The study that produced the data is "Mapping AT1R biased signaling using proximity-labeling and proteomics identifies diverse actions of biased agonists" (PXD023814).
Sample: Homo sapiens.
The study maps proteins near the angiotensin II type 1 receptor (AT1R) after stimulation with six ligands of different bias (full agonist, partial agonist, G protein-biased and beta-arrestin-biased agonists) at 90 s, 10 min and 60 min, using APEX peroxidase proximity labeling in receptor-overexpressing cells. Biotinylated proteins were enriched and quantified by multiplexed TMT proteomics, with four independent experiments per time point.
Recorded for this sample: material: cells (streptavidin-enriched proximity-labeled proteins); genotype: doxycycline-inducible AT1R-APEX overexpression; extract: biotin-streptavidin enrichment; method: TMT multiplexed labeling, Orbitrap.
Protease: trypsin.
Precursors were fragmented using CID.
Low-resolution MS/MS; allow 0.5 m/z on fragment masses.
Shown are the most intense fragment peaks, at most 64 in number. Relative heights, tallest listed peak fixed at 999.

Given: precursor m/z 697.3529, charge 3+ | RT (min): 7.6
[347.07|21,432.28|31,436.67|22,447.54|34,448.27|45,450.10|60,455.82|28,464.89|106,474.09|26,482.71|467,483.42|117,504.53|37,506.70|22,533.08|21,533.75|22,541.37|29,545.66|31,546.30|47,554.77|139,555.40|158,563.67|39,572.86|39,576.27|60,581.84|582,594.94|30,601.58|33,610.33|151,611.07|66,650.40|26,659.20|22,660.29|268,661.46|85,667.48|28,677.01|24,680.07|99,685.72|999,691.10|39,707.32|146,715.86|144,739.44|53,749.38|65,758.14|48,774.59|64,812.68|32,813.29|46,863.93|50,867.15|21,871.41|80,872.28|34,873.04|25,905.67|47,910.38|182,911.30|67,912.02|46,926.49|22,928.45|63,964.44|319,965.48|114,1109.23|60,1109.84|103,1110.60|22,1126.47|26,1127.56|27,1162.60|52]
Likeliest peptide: [+229.1629]-QTSNPNGPTPQYQTTAR (99%)
Mods: a TMT 6/10/11-plex tag on the N-terminus
Elemental formula: C85[13C]4H141N26[15N]O31
Precursor error: -1.1 ppm
Bond coverage: 8 of 16
Protein's organism: Homo sapiens
Fragment annotation: 347.07 is y3, 448.27 is y4, 464.89 is b7 2+, 482.71 is y8 2+, 546.30 is b3, 554.77 is b9-H2O 2+, 576.27 is y5, 581.84 is y10 2+, 610.33 is y11 2+, 660.29 is b4, 661.46 is b4 iso1, 707.32 is y13-NH3 2+ or y13-H2O 2+, 715.86 is y13 2+, 871.41 is b6, 872.28 is b6 iso1, 910.38 is b7-H2O, 911.30 is b7-H2O iso1, 928.45 is b7, 964.44 is y8, 965.48 is y8 iso1, 1126.47 is b9, 1162.60 is y10